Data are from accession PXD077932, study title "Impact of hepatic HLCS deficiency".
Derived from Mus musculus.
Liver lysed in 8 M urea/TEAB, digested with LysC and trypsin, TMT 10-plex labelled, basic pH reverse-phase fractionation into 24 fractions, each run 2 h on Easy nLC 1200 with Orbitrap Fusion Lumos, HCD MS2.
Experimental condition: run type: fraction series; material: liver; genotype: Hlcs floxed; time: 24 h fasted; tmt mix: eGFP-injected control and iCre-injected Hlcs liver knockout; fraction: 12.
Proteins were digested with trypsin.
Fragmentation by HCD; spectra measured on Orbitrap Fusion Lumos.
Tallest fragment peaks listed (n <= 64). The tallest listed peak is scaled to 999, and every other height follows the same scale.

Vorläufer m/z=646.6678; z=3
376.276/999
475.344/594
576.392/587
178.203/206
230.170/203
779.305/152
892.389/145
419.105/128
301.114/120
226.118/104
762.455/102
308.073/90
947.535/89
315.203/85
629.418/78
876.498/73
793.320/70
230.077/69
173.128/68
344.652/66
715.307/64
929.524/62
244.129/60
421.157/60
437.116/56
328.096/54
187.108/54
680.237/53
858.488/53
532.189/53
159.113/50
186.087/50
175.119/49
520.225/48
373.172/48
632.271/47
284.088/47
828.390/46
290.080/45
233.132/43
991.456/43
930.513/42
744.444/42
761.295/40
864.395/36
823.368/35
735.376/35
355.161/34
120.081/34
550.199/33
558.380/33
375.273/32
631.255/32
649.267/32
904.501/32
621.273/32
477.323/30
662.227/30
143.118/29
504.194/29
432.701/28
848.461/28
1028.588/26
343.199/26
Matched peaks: a2+ at 159.113 | AN internal at 186.087 | b2+ at 187.108 | b3-H2O+ at 226.118 | ND internal at 230.077 | tag ion at 230.170 | b3+ at 244.129 | EC[Carbamidomethyl] internal at 290.080 | AND internal at 301.114 | C[Carbamidomethyl]M[Oxidation] internal at 308.073 | a4+ at 315.203 | b4+ at 343.199 | SGVE internal at 373.172 | y1+ at 376.276 | EC[Carbamidomethyl]M[Oxidation]-H2O internal at 419.105 | C[Carbamidomethyl]M[Oxidation]I internal at 421.157 | EC[Carbamidomethyl]M[Oxidation] internal at 437.116 | y2+ at 475.344 | C[Carbamidomethyl]M[Oxidation]IV internal at 520.225 | EC[Carbamidomethyl]M[Oxidation]I internal at 550.199 | y3-H2O+ at 558.380 | y3+ at 576.392 | y4-H2O+ at 629.418 | b6+ at 632.271 | b7-CH4SO+ at 715.307 | y5-H2O+ at 744.444 | b7-H2O+ at 761.295 | y5+ at 762.455 | b7+ at 779.305 | b8-CH4SO+ at 828.390 | y6-H2O+ at 858.488 | a8+ at 864.395 | y6+ at 876.498 | b8+ at 892.389 | y7-H2O+ at 929.524 | y7-NH3+ at 930.513 | y7+ at 947.535 | b9+ at 991.456 | y8-H2O+ at 1028.588
Possible peptides:
1. VSGVEC[Carbamidomethyl]M[Oxidation]IVANDATVK[TMT6plex], probability 0.99
Elemental formula: C78[13C]4H141N20[15N]O28S2
Calculated mass: 1936.9801 Da
Bond coverage: 12 of 15
Source protein: Methylcrotonoyl-CoA carboxylase beta chain, mitochondrial (Mccc2, Q3ULD5)
Residues: 126-141
Order not fixed by the main ion series: V1-S2, E5-C6, D12-A13